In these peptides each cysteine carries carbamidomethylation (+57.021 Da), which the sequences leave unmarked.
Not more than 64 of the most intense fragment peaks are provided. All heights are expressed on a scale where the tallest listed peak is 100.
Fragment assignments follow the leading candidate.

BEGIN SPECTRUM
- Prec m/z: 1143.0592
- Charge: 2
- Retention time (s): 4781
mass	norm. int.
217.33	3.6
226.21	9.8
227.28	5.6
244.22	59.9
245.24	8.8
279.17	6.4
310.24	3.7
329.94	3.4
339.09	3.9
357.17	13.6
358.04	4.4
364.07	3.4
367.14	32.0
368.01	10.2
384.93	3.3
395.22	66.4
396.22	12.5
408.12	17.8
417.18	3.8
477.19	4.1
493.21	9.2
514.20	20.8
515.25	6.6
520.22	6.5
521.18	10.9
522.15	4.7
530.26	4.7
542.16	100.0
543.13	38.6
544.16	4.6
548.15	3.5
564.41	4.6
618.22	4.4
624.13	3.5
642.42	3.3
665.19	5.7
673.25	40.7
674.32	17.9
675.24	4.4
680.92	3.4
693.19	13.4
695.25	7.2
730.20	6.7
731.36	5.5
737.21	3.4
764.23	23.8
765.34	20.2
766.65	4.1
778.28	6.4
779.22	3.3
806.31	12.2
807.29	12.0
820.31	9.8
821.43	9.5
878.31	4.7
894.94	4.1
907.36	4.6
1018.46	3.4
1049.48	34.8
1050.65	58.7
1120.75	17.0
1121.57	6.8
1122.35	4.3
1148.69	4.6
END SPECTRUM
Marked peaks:
- 226.21: y2-H2O
- 244.22: y2
- 339.09: y3-H2O
- 357.17: y3
- 358.04: y3 isotope
- 367.14: a4
- 395.22: b4
- 396.22: b4 isotope
- 514.20: a5
- 520.22: y4
- 542.16: b5
- 543.13: b5 isotope
- 673.25: b6
- 674.32: b6 isotope
- 764.23: y6
- 820.31: b7
- 878.31: y7-NH3
- 907.36: b8
- 1018.46: b9-H2O
- 1049.48: y9
- 1120.75: y10
- 1121.57: y10 isotope
Candidate sequences: {"(-17.03)-QLGLFMFSEEAPGMPFYLPK": 0.99}
Chemical formula: C110H157N21O28S2; Monoisotopic mass: 2284.0948 Da; Precursor mass error: +3.9 ppm; Bond coverage: 11 of 19; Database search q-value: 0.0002; Organism: Bacillus subtilis; Observed mass: 2284.104 Da; Order taken from the database: Q1-L4, P12-M14, P15-F16, P19-K20

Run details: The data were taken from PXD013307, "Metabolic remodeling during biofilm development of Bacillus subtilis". Species of origin: Bacillus subtilis subsp. subtilis NCIB 3610 = ATCC 6051 = DSM 10. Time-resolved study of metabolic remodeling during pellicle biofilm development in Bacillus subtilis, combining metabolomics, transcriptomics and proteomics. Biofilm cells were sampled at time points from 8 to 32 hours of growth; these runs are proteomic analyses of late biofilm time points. Conditions of this sample: strain: NCIB 3610; material: pellicle biofilm cells; time: 28 h. The digesting enzyme was trypsin. Fragmentation mode: HCD. Fragment m/z values are accurate only to about 0.5.